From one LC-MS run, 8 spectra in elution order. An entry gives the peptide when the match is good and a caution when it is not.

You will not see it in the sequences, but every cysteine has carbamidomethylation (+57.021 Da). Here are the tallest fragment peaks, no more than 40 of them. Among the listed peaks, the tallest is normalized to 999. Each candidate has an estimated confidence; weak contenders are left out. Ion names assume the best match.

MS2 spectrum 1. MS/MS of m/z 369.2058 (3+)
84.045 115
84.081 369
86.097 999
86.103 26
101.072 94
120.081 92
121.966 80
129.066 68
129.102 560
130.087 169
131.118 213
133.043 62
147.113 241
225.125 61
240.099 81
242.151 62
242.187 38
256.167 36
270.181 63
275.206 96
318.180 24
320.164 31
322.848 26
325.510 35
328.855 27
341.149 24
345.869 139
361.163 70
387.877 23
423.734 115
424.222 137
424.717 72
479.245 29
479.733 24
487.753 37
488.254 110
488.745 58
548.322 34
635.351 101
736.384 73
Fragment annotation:
* 147.11 = y1
* 275.21 = y2
* 548.32 = y4
* 635.35 = y5
* 318.18 = y5++
* 242.15 = b2
* 129.10 = y1-H2O
* 130.09 = y1-NH3
* 423.73 = y7-H2O++
* 424.22 = y7-NH3++
* 487.75 = y8-H2O++
* 488.25 = y8-NH3++
* 225.13 = b2-NH3
* 242.19 = int(LK)
* 84.05 = Imm-Q-NH3
* 84.08 = Imm-K-NH3
* 86.10 = Imm-L/I
* 101.07 = Imm-Q
* 133.04 = Imm-C(cam)
Putative peptide: LQQTSCLKK, probability 80%

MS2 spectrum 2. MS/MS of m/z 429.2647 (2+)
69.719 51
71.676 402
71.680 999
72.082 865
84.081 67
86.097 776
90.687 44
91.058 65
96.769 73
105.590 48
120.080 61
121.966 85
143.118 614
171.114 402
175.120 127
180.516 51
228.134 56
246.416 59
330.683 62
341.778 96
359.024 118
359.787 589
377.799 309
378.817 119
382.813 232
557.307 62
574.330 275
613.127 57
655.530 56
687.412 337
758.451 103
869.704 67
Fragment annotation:
* 175.12 = y1
* 574.33 = y5
* 687.41 = y6
* 758.45 = y7
* 171.11 = b2
* 557.31 = y5-NH3
* 143.12 = a2
* 228.13 = int(LN)
* 72.08 = Imm-V
* 86.10 = Imm-L/I
Putative peptide: VALNTLAR, probability 80%

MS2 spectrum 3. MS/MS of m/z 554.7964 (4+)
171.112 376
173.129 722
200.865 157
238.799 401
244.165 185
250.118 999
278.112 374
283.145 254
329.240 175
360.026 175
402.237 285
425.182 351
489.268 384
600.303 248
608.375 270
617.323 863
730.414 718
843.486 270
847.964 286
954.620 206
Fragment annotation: no ion series assigned
Putative peptide: none found

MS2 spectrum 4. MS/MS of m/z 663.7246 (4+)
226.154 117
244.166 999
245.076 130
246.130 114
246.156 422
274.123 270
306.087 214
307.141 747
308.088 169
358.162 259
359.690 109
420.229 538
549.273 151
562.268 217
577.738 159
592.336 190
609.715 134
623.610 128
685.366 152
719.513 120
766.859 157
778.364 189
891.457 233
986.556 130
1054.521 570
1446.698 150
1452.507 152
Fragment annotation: no ion series assigned
Putative peptide: not identified

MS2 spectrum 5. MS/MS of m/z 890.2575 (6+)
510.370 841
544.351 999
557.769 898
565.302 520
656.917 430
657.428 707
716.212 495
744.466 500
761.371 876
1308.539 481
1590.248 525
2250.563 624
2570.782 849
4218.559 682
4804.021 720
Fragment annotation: no ion series assigned
Putative peptide: no reliable match

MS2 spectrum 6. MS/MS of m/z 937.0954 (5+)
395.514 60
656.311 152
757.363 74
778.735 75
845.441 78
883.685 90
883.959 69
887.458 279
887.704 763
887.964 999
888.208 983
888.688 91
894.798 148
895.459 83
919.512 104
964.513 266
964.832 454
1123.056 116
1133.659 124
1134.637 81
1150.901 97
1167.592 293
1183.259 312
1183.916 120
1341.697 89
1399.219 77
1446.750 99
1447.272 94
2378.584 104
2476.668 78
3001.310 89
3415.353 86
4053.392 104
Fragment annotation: no ion series assigned
Putative peptide: unidentified

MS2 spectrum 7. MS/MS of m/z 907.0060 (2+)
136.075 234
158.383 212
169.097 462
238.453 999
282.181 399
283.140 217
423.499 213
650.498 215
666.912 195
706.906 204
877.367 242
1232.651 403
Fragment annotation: no ion series assigned
Putative peptide: unidentified

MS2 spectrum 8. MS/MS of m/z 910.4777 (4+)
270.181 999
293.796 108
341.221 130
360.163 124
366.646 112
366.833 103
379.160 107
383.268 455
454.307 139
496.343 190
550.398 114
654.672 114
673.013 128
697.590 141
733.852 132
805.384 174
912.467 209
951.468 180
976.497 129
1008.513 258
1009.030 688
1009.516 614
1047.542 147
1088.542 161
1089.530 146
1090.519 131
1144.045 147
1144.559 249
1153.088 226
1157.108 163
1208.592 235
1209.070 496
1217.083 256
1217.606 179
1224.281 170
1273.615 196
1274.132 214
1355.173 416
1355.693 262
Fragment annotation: no ion series assigned
Putative peptide: unassigned

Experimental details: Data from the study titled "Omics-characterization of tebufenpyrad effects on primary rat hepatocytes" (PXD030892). The sample under study is from Rattus norvegicus. Cells lysed in IP lysis buffer; media proteins acetone-precipitated; urea denaturation, TCEP reduction, iodoacetamide alkylation, trypsin digestion, C18 tip desalting; LC-MS/MS on Q Exactive. Recorded for this sample: treatment: vehicle (DMSO); dose: 0 µM (1% DMSO); time: 24 h. Enzyme used for proteolysis: trypsin. The instrument used was Q Exactive.